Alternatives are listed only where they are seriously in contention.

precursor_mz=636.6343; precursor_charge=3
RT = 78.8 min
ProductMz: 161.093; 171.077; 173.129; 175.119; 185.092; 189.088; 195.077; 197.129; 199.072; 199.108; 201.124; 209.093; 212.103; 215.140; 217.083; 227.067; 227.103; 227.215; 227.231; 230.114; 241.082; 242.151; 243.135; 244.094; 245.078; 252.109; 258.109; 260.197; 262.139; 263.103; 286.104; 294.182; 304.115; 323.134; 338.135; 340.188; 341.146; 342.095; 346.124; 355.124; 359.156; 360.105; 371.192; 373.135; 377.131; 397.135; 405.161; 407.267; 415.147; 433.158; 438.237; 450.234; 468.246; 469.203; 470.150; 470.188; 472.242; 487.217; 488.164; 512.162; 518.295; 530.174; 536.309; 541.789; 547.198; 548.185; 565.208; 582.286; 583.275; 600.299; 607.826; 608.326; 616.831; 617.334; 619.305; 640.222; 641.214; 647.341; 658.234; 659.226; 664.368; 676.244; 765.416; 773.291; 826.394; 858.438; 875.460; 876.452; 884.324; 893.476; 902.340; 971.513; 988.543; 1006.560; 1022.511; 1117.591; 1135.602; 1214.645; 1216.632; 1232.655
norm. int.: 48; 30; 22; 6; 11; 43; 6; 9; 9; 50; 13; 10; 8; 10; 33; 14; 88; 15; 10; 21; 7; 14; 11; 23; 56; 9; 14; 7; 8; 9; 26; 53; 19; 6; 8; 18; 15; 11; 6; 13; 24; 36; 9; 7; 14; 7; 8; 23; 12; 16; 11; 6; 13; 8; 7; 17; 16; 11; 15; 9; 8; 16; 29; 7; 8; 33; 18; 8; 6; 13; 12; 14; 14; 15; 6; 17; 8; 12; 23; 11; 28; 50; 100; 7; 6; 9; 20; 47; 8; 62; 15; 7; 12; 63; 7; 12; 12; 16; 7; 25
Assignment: STDEDQPELQTQELFK (prob. 0.99)
PTMs: none
Monoisotopic mass: 1906.8796 Da
Precursor mass error: +0.8 ppm
Protein match: Eukaryotic translation initiation factor 4 gamma 1-like isoform X1 (eif4g1b, A0AC58HE06)
Residues: 808-823
Taxon: Danio rerio
Marked peaks: 161.093 -> a2, 171.077 -> b2-H2O, 189.088 -> b2, 199.072 -> internal TD-H2O, 199.108 -> internal PE-CO, 209.093 -> internal PE-H2O, 212.103 -> internal QT-H2O, 215.140 -> internal EL-CO, 217.083 -> internal TD, 227.067 -> internal DE-H2O, 227.103 -> internal PE, 230.114 -> internal QT, 242.151 -> internal LQ, 243.135 -> internal EL, 244.094 -> internal DQ, 245.078 -> internal DE, 258.109 -> internal QE, 286.104 -> b3-H2O, 294.182 -> y2, 304.115 -> b3, 340.188 -> internal PEL, 341.146 -> internal DQP, 342.095 -> internal DED-H2O, 346.124 -> internal TDE, 355.124 -> internal EDQ-H2O, 359.156 -> internal TQE, 360.105 -> internal DED, 371.192 -> internal ELQ, 373.135 -> internal EDQ, 405.161 -> a4, 407.267 -> y3, 415.147 -> b4-H2O, 433.158 -> b4, 438.237 -> y7-H2O++, 468.246 -> internal QPEL, 470.188 -> internal EDQP, 472.242 -> internal ELQT, 487.217 -> internal QTQE, 488.164 -> internal DEDQ, 518.295 -> y4-H2O, 530.174 -> b5-H2O, 536.309 -> y4, 548.185 -> b5, 607.826 -> y10-H2O++, 608.326 -> y10-H2O++ iso1, 616.831 -> y10++, 617.334 -> y10++ iso1, 647.341 -> y5-NH3, 658.234 -> b6-H2O, 664.368 -> y5, 676.244 -> b6, 765.416 -> y6, 773.291 -> b7, 875.460 -> y7-H2O, 876.452 -> y7-NH3, 884.324 -> b8-H2O, 893.476 -> y7, 902.340 -> b8, 988.543 -> y8-H2O, 1006.560 -> y8, 1117.591 -> y9-H2O, 1135.602 -> y9, 1214.645 -> y10-H2O, 1232.655 -> y10

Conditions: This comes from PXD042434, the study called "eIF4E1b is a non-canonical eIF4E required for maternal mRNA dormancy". Sample species: Danio rerio. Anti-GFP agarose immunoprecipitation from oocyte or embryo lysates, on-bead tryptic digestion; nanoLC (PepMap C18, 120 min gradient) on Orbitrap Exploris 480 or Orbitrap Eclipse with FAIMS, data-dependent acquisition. enzyme=trypsin. Method used for fragmentation: HCD.